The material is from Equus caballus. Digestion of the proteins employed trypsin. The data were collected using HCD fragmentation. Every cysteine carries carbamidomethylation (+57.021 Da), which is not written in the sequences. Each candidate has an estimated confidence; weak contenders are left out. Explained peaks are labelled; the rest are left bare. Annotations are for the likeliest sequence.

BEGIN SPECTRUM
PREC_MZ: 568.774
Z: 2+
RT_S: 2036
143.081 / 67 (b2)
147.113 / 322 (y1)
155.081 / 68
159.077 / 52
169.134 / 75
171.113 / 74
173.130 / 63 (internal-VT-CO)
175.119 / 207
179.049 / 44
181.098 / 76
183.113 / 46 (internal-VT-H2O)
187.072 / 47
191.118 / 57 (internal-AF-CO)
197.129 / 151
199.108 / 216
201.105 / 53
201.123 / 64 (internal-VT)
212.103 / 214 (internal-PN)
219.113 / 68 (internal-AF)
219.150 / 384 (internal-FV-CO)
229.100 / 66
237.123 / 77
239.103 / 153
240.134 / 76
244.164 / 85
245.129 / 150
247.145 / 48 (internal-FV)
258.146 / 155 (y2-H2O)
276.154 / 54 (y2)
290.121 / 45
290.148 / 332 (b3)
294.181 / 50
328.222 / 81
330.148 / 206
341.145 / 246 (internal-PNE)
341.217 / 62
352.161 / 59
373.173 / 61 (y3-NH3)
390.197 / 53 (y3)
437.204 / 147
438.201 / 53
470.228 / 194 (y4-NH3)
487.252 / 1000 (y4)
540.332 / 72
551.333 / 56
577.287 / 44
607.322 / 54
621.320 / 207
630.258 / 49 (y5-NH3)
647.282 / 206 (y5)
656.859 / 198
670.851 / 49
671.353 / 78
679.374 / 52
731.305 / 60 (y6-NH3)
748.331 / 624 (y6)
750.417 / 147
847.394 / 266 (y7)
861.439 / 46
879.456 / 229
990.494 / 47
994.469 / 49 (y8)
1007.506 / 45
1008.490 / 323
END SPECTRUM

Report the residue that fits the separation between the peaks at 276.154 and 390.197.
Taking the difference yields 114.043, in agreement with asparagine (N), residue mass 114.043.

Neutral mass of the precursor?
Applying (m/z − 1.00728) × 2 yields 1135.533 Da.

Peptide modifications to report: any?
No.

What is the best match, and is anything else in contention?
AAFVTCPNEK (confidence 99%)

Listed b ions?
b2 and b3.

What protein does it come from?
Protein CutA (A0A9L0RZQ3), residues 300 to 309; it is shared, with other genes numbering 4.